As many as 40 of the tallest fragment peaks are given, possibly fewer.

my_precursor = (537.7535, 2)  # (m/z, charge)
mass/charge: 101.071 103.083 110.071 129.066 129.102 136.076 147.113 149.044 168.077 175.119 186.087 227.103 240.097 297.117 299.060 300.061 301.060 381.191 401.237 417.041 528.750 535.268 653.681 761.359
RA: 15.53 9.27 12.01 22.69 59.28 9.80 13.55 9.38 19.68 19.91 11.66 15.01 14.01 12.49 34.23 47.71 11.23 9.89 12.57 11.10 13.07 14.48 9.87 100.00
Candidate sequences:
1. QGQPESC[Carbamidomethyl]LR | 99%
PTMs: carbamidomethylation on C7
Chemical formula: C42H71N15O16S
Calculated mass: 1073.4924 Da
Mass error: +0.1 ppm
Bonds covered: 4 of 8
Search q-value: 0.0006
Protein match: Solute carrier family 22 member 6 (SLC22A6, Q4U2R8)
Organism: Homo sapiens
Residues whose order the peaks leave open: Q1-G2, P4-E5, S6-L8
Ion assignments:
a1: 101.07
b2-H2O: 168.08
y1: 175.12
b2: 186.09
internal PE: 227.10
b3-NH3: 297.12
p-H2O++: 528.75
y4: 535.27
y6: 761.36

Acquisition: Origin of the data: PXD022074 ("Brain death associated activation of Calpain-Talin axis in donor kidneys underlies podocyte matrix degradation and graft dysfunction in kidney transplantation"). The biological source of the sample is Homo sapiens. Sample conditions: run type: fraction series; material: kidney cortex biopsy, pooled; fraction: gel slice 05. The sample was digested using trypsin. Run on Q Exactive HF.